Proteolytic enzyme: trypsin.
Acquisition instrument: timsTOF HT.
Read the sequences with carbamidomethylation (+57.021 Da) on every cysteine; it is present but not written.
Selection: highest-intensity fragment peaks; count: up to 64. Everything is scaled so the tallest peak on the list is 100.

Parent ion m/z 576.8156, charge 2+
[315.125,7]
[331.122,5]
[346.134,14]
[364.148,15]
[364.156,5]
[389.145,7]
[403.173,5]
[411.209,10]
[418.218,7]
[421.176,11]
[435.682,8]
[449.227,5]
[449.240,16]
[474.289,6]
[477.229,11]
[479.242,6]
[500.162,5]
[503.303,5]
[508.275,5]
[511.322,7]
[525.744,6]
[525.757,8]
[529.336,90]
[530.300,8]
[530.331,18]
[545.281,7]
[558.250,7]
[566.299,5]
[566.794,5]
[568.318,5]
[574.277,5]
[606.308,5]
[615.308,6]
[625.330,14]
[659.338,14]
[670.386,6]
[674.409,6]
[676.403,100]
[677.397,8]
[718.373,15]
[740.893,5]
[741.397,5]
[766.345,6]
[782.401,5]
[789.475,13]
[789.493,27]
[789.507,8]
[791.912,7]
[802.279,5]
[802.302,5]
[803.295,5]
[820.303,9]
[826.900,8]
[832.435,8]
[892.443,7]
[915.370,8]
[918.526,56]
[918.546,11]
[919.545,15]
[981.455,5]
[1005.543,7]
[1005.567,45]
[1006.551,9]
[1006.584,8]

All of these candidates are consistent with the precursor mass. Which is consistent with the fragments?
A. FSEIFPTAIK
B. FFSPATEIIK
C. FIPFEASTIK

FSEIFPTAIK, labeled A. The counts of b and y ions that match are 7 for A, 2 for B and 1 for C.

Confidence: 99%
Explained peaks: y5 529.336, y6 676.403, y7 789.493, y8 918.526, y9 1005.567, b3 364.148, b4 477.229, y5-H2O 511.322, b3-H2O 346.134, a4 449.240